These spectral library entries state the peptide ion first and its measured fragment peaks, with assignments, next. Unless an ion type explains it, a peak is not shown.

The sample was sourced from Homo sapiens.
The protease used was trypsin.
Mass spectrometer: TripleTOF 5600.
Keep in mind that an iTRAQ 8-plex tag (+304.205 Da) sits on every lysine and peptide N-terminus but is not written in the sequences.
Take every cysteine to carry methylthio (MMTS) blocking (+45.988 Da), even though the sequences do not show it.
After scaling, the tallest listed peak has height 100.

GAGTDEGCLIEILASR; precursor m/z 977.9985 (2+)
1954.987 100 <precursor>
1593.781 2 <y15>
1522.733 5 <y14>
1396.643 1 <b11>
1249.606 3 <y11>
1154.530 1 <b9>
1120.603 2 <y10>
1041.415 2 <b8>
969.002 3 <precursor-H2O++>
706.373 4 <b5>
688.394 2 <y6>
559.349 4 <y5>
446.279 1 <y4>
433.268 5 <b2>
362.235 9 <b1>
175.121 3 <y1>
Est. probability: 99%

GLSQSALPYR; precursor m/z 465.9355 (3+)
706.387 27 <y6>
619.361 28 <y5>
562.354 11 <b3>
548.327 25 <y4>
544.344 16 <b3-H2O>
534.345 7 <a3>
475.314 53 <b2>
447.321 23 <a2>
435.233 45 <y3>
418.207 16 <y3-NH3>
362.230 100 <b1>
338.182 8 <y2>
321.156 8 <y2-NH3>
305.211 28 <whole tag>
261.125 9 <internal PY>
175.119 43 <y1>
158.092 15 <y1-NH3>
136.077 27 <Imm-Y>
Est. probability: 99%

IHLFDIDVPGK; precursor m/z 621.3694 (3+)
1158.644 12 <b7>
930.530 13 <b5>
605.392 29 <y3>
579.835 12 <b7++>
555.356 39 <b2>
508.333 27 <y2>
451.311 100 <y1>
418.296 58 <b1>
334.725 19 <b3++>
110.073 41 <Imm-H>
Est. probability: 99%